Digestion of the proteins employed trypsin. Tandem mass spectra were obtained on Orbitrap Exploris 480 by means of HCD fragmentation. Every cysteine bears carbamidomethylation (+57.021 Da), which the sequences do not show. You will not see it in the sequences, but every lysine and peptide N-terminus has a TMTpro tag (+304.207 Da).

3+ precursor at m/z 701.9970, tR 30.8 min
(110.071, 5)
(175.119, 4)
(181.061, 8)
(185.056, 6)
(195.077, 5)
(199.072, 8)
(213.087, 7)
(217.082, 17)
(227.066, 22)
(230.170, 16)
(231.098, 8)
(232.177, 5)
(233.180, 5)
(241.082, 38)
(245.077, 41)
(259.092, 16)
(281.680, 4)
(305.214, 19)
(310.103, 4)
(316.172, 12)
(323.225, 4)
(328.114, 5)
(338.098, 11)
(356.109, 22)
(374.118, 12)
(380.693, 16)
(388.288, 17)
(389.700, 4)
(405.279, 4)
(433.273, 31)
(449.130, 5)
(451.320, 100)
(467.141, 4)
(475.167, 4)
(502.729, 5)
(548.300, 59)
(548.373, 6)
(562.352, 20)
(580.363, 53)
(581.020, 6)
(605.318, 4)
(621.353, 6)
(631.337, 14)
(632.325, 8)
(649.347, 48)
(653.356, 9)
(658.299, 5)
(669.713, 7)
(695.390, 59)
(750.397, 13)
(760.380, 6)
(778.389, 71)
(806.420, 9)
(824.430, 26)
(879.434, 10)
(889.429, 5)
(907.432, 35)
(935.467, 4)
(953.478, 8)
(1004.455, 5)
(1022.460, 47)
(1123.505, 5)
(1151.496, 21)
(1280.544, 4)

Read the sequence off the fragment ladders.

The precursor's neutral mass is 2102.969 Da, given m/z 701.9970 and charge 3+.

The y series goes from the C-terminus, and its starting value is water plus a proton (19.018):
y1 451.320: +432.302 = K(+304.21)
y2 580.363: +129.043 = E
y3 695.390: +115.027 = D
y4 824.430: +129.040 = E
y5 953.478: +129.048 = E
From the last y ion to the intact peptide (MH+): 1150.50 = residues left unassigned

From the N-terminus, the b series, with one proton (1.007) as its origin:
b1 433.273: +432.266 = Q with the terminal +304.21
b2 548.300: +115.027 = D
b3 649.347: +101.047 = T
b4 778.389: +129.042 = E
b5 907.432: +129.043 = E
b6 1022.460: +115.028 = D
b7 1151.496: +129.036 = E
b8 1280.544: +129.048 = E

It matches QDTEEDEEEDEK, which is 2102.962 Da by calculation.

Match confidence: 0.99
Assignments: 451.320 [y1 +K]; 580.363 [y2 +E]; 695.390 [y3 +D]; 824.430 [y4 +E]; 953.478 [y5 +E]; 433.273 [b1 +Q]; 548.300 [b2 +D]; 649.347 [b3 +T]; 778.389 [b4 +E]; 907.432 [b5 +E]; 1022.460 [b6 +D]; 1151.496 [b7 +E]; 1280.544 [b8 +E]; 562.352 [y2-18]; 281.680 [y2-18^2]; 806.420 [y4-18]; 935.467 [y5-18]; 631.337 [b3-18]; 632.325 [b3-17]; 760.380 [b4-18]; 889.429 [b5-18]; 1004.455 [b6-18]; 405.279 [a1]; 621.353 [a3]; 750.397 [a4]; 879.434 [a5]; 1123.505 [a7]; 199.072 [internal DT-18]; 213.087 [internal TE-18]; 217.082 [internal DT]; 227.066 [internal ED-18]; 231.098 [internal TE]; 241.082 [internal EE-18]; 245.077 [internal ED]; 259.092 [internal EE]; 356.109 [internal EED-18]; 374.118 [internal EED]; 475.167 [internal DTEE]; 305.214 [cleaved tag]